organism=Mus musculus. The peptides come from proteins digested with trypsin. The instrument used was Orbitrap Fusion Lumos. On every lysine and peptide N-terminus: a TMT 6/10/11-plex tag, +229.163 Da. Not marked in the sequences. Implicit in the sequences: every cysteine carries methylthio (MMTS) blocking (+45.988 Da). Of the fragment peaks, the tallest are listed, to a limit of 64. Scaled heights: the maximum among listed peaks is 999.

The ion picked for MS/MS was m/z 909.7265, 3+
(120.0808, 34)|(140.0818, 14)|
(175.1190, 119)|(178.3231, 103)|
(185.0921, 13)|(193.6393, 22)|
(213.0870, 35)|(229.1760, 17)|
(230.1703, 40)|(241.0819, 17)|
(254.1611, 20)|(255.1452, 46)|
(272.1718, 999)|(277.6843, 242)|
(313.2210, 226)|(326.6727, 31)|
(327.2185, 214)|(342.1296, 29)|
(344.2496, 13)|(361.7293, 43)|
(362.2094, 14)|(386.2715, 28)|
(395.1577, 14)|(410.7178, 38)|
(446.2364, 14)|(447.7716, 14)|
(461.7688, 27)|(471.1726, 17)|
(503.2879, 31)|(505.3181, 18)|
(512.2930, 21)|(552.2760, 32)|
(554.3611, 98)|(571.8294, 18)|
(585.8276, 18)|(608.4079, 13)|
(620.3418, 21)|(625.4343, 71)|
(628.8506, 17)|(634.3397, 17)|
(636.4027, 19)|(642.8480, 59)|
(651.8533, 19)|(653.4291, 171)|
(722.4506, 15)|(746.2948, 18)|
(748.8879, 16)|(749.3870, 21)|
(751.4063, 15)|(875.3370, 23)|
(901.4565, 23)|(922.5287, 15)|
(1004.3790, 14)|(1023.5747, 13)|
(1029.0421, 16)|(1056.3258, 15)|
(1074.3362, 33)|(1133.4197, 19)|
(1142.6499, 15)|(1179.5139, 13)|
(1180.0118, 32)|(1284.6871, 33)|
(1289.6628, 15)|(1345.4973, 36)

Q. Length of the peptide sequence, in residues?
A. 21 residues.

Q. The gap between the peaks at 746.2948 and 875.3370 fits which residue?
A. Peak-to-peak difference 129.0422; matches glutamate (E), residue mass 129.0426.

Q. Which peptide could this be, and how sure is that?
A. RVSVCAETFNPDEEEEDN[+0.9840]DPR - 0.90

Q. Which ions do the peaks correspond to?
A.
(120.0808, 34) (F immonium)|(140.0818, 14) (?)|
(175.1190, 119) (y1)|(178.3231, 103) (?)|
(185.0921, 13) (int PD-CO)|(193.6393, 22) (b1++)|
(213.0870, 35) (int PD)|(229.1760, 17) (?)|
(230.1703, 40) (whole tag)|(241.0819, 17) (?)|
(254.1611, 20) (y2-H2O)|(255.1452, 46) (y2-NH3)|
(272.1718, 999) (y2)|(277.6843, 242) (b3-H2O++)|
(313.2210, 226) (?)|(326.6727, 31) (?)|
(327.2185, 214) (b4-H2O++)|(342.1296, 29) (int PDE)|
(344.2496, 13) (?)|(361.7293, 43) (?)|
(362.2094, 14) (?)|(386.2715, 28) (b1)|
(395.1577, 14) (?)|(410.7178, 38) (b5++)|
(446.2364, 14) (b6++)|(447.7716, 14) (?)|
(461.7688, 27) (?)|(471.1726, 17) (int PDEE)|
(503.2879, 31) (?)|(505.3181, 18) (?)|
(512.2930, 21) (?)|(552.2760, 32) (b8-H2O++)|
(554.3611, 98) (b3-H2O)|(571.8294, 18) (?)|
(585.8276, 18) (?)|(608.4079, 13) (?)|
(620.3418, 21) (?)|(625.4343, 71) (?)|
(628.8506, 17) (?)|(634.3397, 17) (?)|
(636.4027, 19) (?)|(642.8480, 59) (?)|
(651.8533, 19) (?)|(653.4291, 171) (b4-H2O)|
(722.4506, 15) (?)|(746.2948, 18) (y6)|
(748.8879, 16) (?)|(749.3870, 21) (?)|
(751.4063, 15) (?)|(875.3370, 23) (y7)|
(901.4565, 23) (?)|(922.5287, 15) (?)|
(1004.3790, 14) (y8)|(1023.5747, 13) (?)|
(1029.0421, 16) (?)|(1056.3258, 15) (?)|
(1074.3362, 33) (?)|(1133.4197, 19) (y9)|
(1142.6499, 15) (?)|(1179.5139, 13) (?)|
(1180.0118, 32) (?)|(1284.6871, 33) (?)|
(1289.6628, 15) (?)|(1345.4973, 36) (y11)

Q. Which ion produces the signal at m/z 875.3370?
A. m/z 875.3370 is assigned as y7, that is, the last 7 residues (EEDNDPR), charge 1+.

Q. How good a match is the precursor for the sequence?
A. That is an error of -2.3 ppm, since the calculated m/z is 909.7286.

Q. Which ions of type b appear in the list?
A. b1, b5 and b6.

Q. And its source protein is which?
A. cAMP-dependent protein kinase type II-alpha regulatory subunit (Prkar2a, P12367), residues 94 to 114.